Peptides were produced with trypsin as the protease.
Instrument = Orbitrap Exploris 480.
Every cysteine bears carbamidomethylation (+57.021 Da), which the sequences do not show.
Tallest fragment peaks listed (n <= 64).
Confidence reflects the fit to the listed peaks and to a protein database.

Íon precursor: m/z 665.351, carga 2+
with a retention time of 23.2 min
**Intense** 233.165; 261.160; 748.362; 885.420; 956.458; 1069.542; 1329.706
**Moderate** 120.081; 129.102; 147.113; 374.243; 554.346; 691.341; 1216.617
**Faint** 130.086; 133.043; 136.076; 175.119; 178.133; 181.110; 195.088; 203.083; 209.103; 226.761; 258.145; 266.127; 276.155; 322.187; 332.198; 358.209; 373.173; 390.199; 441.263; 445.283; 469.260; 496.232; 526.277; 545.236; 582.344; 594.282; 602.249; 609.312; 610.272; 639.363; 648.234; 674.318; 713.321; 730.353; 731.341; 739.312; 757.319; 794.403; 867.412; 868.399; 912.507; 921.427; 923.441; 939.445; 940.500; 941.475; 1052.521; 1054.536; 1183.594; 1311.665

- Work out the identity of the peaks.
  y1 at 147.113, y2 at 276.155, y3 at 390.199, y5 at 594.282, y6 at 691.341, y7 at 748.362, y8 at 885.420, y9 at 956.458, y10 at 1069.542, y11 at 1216.617, b2 at 261.160, b3 at 374.243, b4 at 445.283, b5 at 582.344, b6 at 639.363, b9 at 940.500, b10 at 1054.536, b11 at 1183.594, y1-H2O at 129.102, y1-NH3 at 130.086, y2-H2O at 258.145, y3-NH3 at 373.173, y6-NH3 at 674.318, y7-H2O at 730.353, y7-NH3 at 731.341, y8-H2O at 867.412, y8-NH3 at 868.399, y10-NH3 at 1052.521, a2 at 233.165, a5 at 554.346, a9 at 912.507, int. AH-CO at 181.110, int. HG at 195.088, int. AH at 209.103, int. AHG at 266.127, int. LAH at 322.187, int. FLA at 332.198, int. PGFNE at 545.236, imm. F at 120.081

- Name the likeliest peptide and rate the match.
  - IFLAHGPGFNEK | 0.99

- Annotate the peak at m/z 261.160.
  The signal at m/z 261.160 is annotated b2: the first 2 residues (IF), charge 1+.

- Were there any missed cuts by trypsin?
  Missed cleavages: none.

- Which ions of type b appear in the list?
  b2, b3, b4, b5, b6, b9, b10 and b11.